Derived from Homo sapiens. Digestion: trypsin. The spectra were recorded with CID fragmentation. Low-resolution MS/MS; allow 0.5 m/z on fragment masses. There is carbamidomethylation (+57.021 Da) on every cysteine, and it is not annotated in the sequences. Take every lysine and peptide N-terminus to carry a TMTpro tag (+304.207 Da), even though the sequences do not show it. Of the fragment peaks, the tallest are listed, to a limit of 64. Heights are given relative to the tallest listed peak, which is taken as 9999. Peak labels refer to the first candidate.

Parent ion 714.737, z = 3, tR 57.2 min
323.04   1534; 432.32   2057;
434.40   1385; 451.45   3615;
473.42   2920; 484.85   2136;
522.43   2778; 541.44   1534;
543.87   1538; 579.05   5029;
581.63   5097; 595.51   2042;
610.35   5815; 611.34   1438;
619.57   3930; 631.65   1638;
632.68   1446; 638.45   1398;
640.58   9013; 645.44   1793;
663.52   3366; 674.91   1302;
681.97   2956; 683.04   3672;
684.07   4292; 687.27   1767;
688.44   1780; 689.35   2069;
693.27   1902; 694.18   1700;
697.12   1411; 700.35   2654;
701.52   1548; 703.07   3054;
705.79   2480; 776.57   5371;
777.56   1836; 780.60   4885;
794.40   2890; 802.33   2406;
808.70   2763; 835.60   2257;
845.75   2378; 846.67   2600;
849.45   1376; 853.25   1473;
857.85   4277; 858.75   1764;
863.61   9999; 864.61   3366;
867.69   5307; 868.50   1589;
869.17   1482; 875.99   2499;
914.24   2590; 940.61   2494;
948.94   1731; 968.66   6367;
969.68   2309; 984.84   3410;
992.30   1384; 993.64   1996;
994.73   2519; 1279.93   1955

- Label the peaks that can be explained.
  [(434.40, "b1 or y8++"), (473.42, "y4"), (484.85, "y9++"), (541.44, "y10++"), (579.05, "b8-H2O++"), (610.35, "y5"), (611.34, "y5 M+1"), (631.65, "y12-H2O++"), (638.45, "b9++"), (640.58, "y12++"), (645.44, "b3-H2O"), (663.52, "b3"), (681.97, "b10++"), (684.07, "y13++"), (776.57, "b4"), (777.56, "b4 M+1"), (780.60, "y7"), (835.60, "b13++ or a5"), (863.61, "b5"), (864.61, "b5 M+1"), (867.69, "y8"), (868.50, "y8 M+1"), (968.66, "y9"), (969.68, "y9 M+1"), (984.84, "b16++"), (1279.93, "y12")]

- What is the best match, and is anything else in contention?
  EQTLSPTITSGLHNIAR, probability 0.99

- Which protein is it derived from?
  Protein transport protein Sec31A (SEC31A, O94979), residues 1159 to 1175.

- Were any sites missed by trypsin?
  No.